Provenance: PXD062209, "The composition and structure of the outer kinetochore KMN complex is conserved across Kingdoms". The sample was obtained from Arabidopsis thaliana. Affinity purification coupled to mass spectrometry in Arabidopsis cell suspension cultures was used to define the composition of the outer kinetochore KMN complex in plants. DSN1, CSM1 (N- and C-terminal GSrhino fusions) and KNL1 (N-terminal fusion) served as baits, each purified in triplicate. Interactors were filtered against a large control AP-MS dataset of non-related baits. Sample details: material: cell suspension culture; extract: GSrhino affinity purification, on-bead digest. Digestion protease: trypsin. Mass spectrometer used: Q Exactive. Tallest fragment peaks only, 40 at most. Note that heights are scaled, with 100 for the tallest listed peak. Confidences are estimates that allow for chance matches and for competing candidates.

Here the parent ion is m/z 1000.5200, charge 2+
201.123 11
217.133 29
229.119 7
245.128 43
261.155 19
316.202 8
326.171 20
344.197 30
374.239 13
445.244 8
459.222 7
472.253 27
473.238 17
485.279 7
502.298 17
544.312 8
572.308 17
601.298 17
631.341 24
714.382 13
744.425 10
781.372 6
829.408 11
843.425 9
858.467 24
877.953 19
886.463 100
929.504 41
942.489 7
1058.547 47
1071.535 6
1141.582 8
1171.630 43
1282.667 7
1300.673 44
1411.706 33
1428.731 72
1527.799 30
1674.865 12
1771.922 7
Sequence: DLPFVQELEANIEQLNK
Chance of being right: 99%
Mods: none; Molecular formula: C89H142N22O30; Precursor mass error: -0.4 ppm; Bond coverage: 14 of 16
Annotated peaks: 201.123 (a2), 217.133 (internal-PF-CO), 229.119 (b2), 245.128 (internal-PF), 261.155 (y2), 326.171 (b3), 344.197 (internal-PFV), 374.239 (y3), 445.244 (a4), 472.253 (internal-PFVQ), 473.238 (b4), 502.298 (y4), 544.312 (a5), 572.308 (b5), 601.298 (internal-PFVQE), 631.341 (y5), 714.382 (internal-PFVQEL), 744.425 (y6), 829.408 (b7), 858.467 (y7), 877.953 (y15-NH3 2+), 886.463 (y15 2+), 929.504 (y8), 942.489 (b8), 1058.547 (y9), 1071.535 (b9), 1171.630 (y10), 1282.667 (y11-H2O), 1300.673 (y11), 1411.706 (y12-NH3), 1428.731 (y12), 1527.799 (y13), 1674.865 (y14), 1771.922 (y15)